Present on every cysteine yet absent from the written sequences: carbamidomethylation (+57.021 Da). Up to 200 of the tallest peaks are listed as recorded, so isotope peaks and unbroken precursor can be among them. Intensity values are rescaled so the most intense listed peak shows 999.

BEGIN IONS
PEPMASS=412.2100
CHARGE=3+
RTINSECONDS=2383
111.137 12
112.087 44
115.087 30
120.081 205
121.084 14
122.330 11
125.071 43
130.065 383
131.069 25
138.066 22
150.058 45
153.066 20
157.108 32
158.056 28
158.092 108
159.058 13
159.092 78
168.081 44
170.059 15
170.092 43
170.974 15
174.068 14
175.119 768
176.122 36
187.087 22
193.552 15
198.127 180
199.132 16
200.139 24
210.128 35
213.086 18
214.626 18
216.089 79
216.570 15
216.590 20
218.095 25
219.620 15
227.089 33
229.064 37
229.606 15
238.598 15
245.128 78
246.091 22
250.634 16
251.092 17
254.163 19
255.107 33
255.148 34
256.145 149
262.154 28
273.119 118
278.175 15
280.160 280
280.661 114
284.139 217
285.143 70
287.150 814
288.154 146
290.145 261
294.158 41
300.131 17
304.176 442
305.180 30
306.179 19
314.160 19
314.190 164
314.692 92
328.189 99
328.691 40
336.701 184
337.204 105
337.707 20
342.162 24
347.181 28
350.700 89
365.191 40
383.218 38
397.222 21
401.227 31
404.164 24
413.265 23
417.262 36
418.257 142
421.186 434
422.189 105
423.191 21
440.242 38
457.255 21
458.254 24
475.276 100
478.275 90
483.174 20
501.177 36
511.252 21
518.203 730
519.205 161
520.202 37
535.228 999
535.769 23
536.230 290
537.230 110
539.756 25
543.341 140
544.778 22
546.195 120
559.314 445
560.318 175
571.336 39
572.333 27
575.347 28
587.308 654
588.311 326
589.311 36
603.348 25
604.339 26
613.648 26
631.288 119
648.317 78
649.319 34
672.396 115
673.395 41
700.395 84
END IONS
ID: FRPWLNMDR (prob. 0.99)
Mods: none | Formula: C56H83N17O13S | Calculated monoisotopic mass: 1233.6077 Da | Precursor mass error: +0.4 ppm | Matched intensity: 70%
Peak assignments:
mz,ion
175.119,y1
290.145,y2
421.186,y3
535.228,y4
648.317,y5
304.176,b2
401.227,b3
587.308,b4
294.158,b4++
700.395,b5
350.700,b5++
157.108,y1-H2O
158.092,y1-NH3
273.119,y2-NH3
518.203,y4-NH3
631.288,y5-NH3
287.150,b2-NH3
383.218,b3-H2O
559.314,a4
672.396,a5
218.095,int. NM-CO
246.091,int. NM
254.163,int. RP
256.145,int. PW-CO
284.139,int. PW
397.222,int. PWL
440.242,int. RPW
112.087,imm(R-NH3)
120.081,imm(F)
159.092,imm(W)
121.084,imm(F) isotope
176.122,y1 isotope
285.143,int. PW isotope
288.154,b2-NH3 isotope
305.180,b2 isotope
422.189,y3 isotope
423.191,y3 2nd isotope
519.205,y4-NH3 isotope
536.230,y4 isotope
537.230,y4 2nd isotope
560.318,a4 isotope
588.311,b4 isotope
589.311,b4 2nd isotope
649.319,y5 isotope
673.395,a5 isotope

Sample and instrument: Biological source: Homo sapiens. Ions fragmented via HCD.